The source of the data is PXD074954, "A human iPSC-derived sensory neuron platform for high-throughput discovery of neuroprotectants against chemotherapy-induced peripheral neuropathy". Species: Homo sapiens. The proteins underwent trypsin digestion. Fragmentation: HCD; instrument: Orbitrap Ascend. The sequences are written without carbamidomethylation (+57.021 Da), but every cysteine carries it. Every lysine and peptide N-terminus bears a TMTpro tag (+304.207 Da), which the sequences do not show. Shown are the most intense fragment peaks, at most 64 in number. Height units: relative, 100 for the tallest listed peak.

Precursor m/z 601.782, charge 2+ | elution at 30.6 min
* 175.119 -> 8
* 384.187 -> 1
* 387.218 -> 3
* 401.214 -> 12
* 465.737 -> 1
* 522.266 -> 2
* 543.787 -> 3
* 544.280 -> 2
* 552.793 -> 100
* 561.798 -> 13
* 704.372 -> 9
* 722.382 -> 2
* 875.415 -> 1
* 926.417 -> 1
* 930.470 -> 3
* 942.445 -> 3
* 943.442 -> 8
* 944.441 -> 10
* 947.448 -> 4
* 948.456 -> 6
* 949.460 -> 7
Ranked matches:
1. GCLS[Phospho]PER	95%
Modifications: phosphorylation on S4
Share of listed intensity explained: 67%
Backbone bonds with an ion: 3 of 6
Protein's organism: Homo sapiens
Observed mass: 1201.549 Da
Residues the ladder does not order: G1-C2, L3-S4, P5-E6
Fragment matches:
y1	175.119
y3-NH3	384.187
y3	401.214
b2	522.266
parent-H3PO4^2+	552.793
b4-H3PO4	704.372
b6-H3PO4	930.470